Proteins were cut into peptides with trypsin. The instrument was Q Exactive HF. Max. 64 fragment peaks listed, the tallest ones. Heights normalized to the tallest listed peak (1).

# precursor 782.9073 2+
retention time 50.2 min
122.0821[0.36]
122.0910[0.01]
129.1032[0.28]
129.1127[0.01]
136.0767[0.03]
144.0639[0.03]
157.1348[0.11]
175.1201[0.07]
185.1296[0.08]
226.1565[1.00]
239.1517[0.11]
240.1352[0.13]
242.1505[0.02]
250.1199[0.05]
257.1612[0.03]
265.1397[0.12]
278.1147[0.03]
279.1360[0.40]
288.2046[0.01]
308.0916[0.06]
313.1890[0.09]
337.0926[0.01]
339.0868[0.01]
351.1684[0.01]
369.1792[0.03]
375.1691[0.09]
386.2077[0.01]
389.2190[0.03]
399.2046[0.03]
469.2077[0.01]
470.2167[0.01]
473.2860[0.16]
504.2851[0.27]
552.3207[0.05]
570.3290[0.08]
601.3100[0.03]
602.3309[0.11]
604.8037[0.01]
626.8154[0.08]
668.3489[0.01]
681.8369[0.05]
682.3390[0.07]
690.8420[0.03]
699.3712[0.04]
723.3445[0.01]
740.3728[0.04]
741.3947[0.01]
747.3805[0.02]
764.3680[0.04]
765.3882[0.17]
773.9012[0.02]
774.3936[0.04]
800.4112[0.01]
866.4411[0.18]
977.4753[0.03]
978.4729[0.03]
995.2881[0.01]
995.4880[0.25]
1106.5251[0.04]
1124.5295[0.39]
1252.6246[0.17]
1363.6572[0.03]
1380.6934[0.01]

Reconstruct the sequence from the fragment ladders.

At charge 2+, a precursor m/z of 782.9073 gives a neutral mass of 1563.800 Da.

The y-ion series, read from the C-terminus, with a start of 19.018 (water plus a proton):
y1 175.1201: +156.1023 = R
y2 288.2046: +113.0845 = L/I
y4 473.2860: +185.0814 = a gap that could be A + N, or G + Q
y5 602.3309: +129.0449 = E
y6 765.3882: +163.0573 = Y
y7 866.4411: +101.0529 = T
y8 995.4880: +129.0469 = E
y9 1124.5295: +129.0415 = E
y10 1252.6246: +128.0951 = K
y11 1380.6934: +128.0688 = Q
End of the y ladder to MH+: 184.11 = a gap that could be A + L/I

b series (read from the N-terminus; start 1.007, a proton):
b2 185.1296: +184.1223 = a gap that could be A + L/I
b3 313.1890: +128.0594 = Q
b5 570.3290: +257.1400 = a gap that could be E + K, or R + T
b6 699.3712: +129.0422 = E

These steps get as far as [gap 184.1223]QKEETYE[gap 185.0814]LR, leaving the gaps open. Leu and Ile weigh the same, so both are written L.

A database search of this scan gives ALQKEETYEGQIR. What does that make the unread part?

AL accounts for the 184.1223 gap (calc. 184.121).
GQ accounts for the 185.0814 gap (calc. 185.080).
Its calculated mass is 1563.789 Da, and the precursor gives 1563.800.

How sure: firm
Identified fragments:
175.12	y1
288.20	y2
473.29	y4
602.33	y5
765.39	y6
866.44	y7
995.49	y8
1124.53	y9
1252.62	y10
626.82	y10²⁺
1380.69	y11
690.84	y11²⁺
185.13	b2
313.19	b3
570.33	b5
699.37	b6
977.48	y8-H2O
1106.53	y9-H2O
1363.66	y11-NH3
681.84	y11-H2O²⁺
552.32	b5-H2O
682.34	b6-NH3
157.13	a2
773.90	p-H2O²⁺
774.39	p-NH3²⁺
242.15	internal-LQ
257.16	internal-QK
386.21	internal-QKE
129.11	imm. R
136.08	imm. Y
978.47	y8-H2O M+1